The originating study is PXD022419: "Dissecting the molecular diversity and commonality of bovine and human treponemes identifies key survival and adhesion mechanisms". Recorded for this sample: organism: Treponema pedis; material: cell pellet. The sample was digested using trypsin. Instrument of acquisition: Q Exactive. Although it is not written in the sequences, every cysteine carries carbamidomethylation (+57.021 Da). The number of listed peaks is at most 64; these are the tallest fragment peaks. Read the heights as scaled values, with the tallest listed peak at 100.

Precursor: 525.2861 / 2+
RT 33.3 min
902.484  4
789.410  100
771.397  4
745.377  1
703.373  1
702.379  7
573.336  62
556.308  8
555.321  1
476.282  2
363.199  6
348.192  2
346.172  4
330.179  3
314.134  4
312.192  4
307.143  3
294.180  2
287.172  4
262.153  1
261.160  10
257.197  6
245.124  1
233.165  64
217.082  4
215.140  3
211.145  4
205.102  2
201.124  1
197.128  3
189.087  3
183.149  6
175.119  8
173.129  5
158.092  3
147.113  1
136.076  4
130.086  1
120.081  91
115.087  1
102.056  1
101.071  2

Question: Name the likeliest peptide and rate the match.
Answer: FISEPITSR
Reliability: 0.99

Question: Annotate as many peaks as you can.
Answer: y1 175.119; y2 262.153; y3 363.199; y4 476.282; y5 573.336; y5^2+ 287.172; y6 702.379; y7 789.410; b2 261.160; b3 348.192; y1-17 158.092; y2-17 245.124; y3-17 346.172; y5-18 555.321; y5-17 556.308; y7-18 771.397; b3-18 330.179; a2 233.165; IS-28 internal 173.129; PI-28 internal 183.149; TS internal 189.087; IT-18 internal 197.128; IS internal 201.124; PI internal 211.145; IT internal 215.140; SE internal 217.082; PIT-18 internal 294.180; PIT internal 312.192; SEP internal 314.134; immonium E 102.056; immonium F 120.081

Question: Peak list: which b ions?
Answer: b2 and b3.

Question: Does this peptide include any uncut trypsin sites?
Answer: Zero missed sites.